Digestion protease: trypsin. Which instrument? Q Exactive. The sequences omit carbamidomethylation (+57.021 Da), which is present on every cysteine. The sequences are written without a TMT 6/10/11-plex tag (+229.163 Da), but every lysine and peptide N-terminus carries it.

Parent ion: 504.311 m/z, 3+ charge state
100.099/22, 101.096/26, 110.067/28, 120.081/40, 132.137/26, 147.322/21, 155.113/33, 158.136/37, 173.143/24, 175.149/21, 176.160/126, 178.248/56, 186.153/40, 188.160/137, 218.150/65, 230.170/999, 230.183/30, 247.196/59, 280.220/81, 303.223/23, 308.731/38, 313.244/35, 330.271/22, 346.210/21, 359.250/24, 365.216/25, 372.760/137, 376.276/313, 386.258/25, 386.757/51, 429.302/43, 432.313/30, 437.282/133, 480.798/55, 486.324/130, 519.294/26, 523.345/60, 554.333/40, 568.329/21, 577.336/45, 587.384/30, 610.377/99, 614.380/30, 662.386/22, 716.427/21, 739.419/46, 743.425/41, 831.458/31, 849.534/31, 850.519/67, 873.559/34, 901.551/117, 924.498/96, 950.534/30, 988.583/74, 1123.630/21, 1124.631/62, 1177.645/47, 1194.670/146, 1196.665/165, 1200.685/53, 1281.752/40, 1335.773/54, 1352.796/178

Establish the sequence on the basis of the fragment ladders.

A precursor at m/z 504.311 with charge 3+ means a neutral mass of 1509.911 Da.

y ladder as read from the C-terminus, with water plus a proton (19.018) as the base:
y1 376.276: +357.258 = K(+229.16)
y2 523.345: +147.069 = F
y3 610.377: +87.032 = S
y4 739.419: +129.042 = E
y6 924.498: +185.079 = a mass that would fit A + N, or G + Q
What remains between the final y ion and the whole peptide (MH+)? 586.42 = K(+229.16) with the terminal +229.16

b ladder from the N-terminus, baseline proton = 1.007:
b? 901.551: +900.544 = unidentified residues
b? 988.583: +87.032 = S
What remains between the final b ion and the whole peptide (MH+, less water)? 504.32 = a mass that would fit F + K(+229.16)

Together the steps give K(185.079 Da)ESFK, with each open stretch written as its mass.

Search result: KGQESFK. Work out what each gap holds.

Gap 185.079 -> GQ (185.080)
Its calculated mass is 1509.912 Da, and the precursor gives 1509.911.

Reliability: 98%
Peaks accounted for: 120.081: imm(F) | 230.170: whole tag | 359.250: y1-17 | 376.276: y1 | 386.757: b3^2 | 523.345: y2 | 568.329: b6^2 | 610.377: y3 | 739.419: y4 | 873.559: a4 | 901.551: b4 | 924.498: y6 | 988.583: b5